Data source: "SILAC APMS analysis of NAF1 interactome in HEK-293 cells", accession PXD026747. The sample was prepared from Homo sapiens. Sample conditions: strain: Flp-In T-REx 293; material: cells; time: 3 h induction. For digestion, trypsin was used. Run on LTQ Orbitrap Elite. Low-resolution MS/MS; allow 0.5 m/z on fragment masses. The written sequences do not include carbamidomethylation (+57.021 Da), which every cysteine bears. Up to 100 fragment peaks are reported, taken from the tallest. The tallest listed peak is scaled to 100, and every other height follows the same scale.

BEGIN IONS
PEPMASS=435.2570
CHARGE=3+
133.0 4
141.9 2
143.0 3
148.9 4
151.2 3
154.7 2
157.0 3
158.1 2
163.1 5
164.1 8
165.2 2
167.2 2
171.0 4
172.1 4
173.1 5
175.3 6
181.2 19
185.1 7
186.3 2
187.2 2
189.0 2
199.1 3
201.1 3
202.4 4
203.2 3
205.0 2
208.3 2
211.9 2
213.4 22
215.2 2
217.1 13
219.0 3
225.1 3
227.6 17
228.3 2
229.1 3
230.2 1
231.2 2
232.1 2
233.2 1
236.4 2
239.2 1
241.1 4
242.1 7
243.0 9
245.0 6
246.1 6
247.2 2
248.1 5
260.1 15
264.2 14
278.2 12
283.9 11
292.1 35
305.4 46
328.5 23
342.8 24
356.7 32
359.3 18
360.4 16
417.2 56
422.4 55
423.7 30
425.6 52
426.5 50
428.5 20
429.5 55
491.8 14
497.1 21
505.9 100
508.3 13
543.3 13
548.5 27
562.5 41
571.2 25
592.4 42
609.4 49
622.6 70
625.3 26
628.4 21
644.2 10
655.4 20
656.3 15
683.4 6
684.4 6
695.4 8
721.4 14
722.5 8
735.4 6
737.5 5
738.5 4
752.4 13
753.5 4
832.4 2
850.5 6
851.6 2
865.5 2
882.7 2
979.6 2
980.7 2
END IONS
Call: R[Label:13C(6)]R[Label:13C(6)]EEEGLQLR[Label:13C(6)]
Reliability: 50%
Other candidates: R[Label:13C(6)]R[Label:13C(6)]EEEGIQLR[Label:13C(6)] (50%)
Leucine and isoleucine cannot be told apart here.
Peaks accounted for (first sequence): y1-NH3 (164.1), y1 (181.2), b3++ (227.6), b4++ (292.1), b5++ (356.7), y3 (422.4), y7++ (425.6), parent-H2O+++ (429.5), b8-H2O++ (497.1), b8++ (505.9), b9++ (562.5), y5 (592.4), y6 (721.4), y6 iso1 (722.5), y7 (850.5), y7 iso1 (851.6), y8 (979.6)